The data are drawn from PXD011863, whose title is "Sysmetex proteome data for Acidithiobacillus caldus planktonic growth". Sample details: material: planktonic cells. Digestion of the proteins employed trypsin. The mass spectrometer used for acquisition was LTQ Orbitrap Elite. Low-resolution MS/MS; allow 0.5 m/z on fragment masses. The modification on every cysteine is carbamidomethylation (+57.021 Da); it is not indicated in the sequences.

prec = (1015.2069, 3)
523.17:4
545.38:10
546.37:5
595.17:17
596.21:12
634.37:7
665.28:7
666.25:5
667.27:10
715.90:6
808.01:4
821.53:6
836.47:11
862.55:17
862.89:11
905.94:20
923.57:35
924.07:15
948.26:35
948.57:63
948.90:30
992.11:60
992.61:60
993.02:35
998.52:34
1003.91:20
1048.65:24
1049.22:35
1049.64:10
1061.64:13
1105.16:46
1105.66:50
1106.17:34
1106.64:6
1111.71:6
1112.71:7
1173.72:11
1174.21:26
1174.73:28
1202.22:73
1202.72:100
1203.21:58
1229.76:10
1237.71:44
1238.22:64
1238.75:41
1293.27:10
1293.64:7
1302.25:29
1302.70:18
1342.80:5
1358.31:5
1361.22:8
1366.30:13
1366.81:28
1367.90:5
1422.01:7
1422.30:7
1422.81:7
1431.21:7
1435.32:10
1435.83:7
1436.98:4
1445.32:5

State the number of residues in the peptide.
It has 27 residues.

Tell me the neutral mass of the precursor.
With 1.00728 as the proton mass, (m/z − 1.00728) × 3 = 3042.599 Da.

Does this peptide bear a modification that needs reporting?
Modifications to report: none.

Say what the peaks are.
m/z 1202.22: y21²⁺
m/z 948.57: b9
m/z 992.11: y17²⁺
m/z 1105.16: y19²⁺
m/z 1237.71: y22²⁺
m/z 923.57: y16²⁺
m/z 1048.65: y18²⁺
m/z 1061.64: b10
m/z 1366.30: y24²⁺
m/z 1173.72: y20²⁺
m/z 1435.32: b26²⁺
m/z 545.38: y5
m/z 1112.71: b20-H2O²⁺
m/z 634.37: y11²⁺
m/z 1111.71: y10
m/z 715.90: y12²⁺

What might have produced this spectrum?
AIQEQAGHLIHTSNLYRVPLQEALGER
Posterior probability: 99%